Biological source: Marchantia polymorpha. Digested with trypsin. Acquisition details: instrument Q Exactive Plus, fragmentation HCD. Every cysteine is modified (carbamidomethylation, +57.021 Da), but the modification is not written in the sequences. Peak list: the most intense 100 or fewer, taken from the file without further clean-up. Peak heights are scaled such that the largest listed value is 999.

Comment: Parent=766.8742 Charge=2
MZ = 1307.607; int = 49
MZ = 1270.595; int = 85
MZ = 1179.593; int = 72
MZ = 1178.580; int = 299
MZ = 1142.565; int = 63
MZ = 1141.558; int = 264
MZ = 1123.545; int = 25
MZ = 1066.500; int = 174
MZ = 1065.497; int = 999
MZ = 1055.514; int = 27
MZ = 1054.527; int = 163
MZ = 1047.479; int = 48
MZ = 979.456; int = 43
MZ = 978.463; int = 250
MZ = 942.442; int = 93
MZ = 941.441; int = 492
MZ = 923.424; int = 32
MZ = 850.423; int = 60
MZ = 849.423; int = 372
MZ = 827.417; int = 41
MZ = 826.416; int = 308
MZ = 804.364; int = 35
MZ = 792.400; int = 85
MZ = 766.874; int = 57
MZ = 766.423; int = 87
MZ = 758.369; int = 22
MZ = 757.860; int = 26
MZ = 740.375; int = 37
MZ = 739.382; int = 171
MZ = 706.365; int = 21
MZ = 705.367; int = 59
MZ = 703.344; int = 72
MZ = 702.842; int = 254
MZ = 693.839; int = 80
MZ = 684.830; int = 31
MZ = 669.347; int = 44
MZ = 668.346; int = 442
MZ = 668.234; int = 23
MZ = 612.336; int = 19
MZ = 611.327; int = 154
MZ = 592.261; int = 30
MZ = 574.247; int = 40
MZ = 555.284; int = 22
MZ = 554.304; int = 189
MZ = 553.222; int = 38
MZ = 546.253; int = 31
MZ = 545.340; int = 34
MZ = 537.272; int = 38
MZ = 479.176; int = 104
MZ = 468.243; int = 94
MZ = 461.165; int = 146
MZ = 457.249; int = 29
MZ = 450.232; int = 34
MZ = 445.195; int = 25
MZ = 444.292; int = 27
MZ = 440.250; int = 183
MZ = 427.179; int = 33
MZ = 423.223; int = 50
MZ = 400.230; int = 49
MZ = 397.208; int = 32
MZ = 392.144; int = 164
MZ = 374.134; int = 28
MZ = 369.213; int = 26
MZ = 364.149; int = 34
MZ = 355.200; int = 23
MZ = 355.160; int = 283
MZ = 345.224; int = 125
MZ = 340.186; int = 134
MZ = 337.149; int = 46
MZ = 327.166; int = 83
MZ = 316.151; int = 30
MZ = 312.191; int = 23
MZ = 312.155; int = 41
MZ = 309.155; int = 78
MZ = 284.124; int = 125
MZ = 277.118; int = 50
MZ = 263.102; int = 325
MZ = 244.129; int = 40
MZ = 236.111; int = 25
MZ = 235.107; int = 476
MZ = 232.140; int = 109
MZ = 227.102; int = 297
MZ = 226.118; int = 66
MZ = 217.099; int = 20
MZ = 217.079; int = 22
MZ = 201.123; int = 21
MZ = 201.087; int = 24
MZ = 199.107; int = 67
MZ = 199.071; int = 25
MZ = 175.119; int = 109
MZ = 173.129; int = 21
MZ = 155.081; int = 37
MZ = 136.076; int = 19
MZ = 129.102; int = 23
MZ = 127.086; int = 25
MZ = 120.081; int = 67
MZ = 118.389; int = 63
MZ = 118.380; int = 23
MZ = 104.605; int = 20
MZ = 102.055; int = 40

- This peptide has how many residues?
  Length: 15 residues.

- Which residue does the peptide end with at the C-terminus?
  Arginine, written R.

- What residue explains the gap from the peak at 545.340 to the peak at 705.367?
  The gap equals 160.027 and corresponds to cysteine (C) with carbamidomethylation, which has a residue mass of 160.031.

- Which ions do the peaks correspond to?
  y1+ +R 175.119
y2+ +G 232.140
y3+ +L 345.224
y4+ +V 444.292
y5+ +T 545.340
y6+ +C 705.367
y7+ +S 792.400
y8+ +G 849.423
y9+ +E 978.463
y10+ +S 1065.497
y11+ +I 1178.580
y13++ +PE 702.842
b3+ +AGP 226.118
b4+ +E 355.160
b5+ +I 468.243
y10-H2O+ 1047.479
y13-H2O++ 693.839
b4-H2O+ 337.149
b5-H2O+ 450.232
a4+ 327.166
a5+ 440.250
prec-H2O++ 757.860
prec++ 766.874
internal GPE 284.124
internal PEI 340.186
internal GPEI 397.208
imm(E) 102.055
y13++ M+1 703.344
y6+ M+1 706.365
prec-H2O++ M+1 758.369
y8+ M+1 850.423
y10+ M+1 1066.500
y11+ M+1 1179.593

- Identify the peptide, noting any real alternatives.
  AGPEISEGSCTVLGR - secure, 99%
Another precursor seems to contribute: DFESLDSAGGPGPQR/2 at m/z 766.85, with b2+ 263.102, b3+ 392.144, y3+ 400.230, y4+ 457.249, b4+ 479.176, y5+ 554.304, b5+ 592.261, y6+ 611.327, y7+ 668.346, y8+ 739.382, y9+ 826.416, y10+ 941.441, y11+ 1054.527, y12+ 1141.558, y13+ 1270.595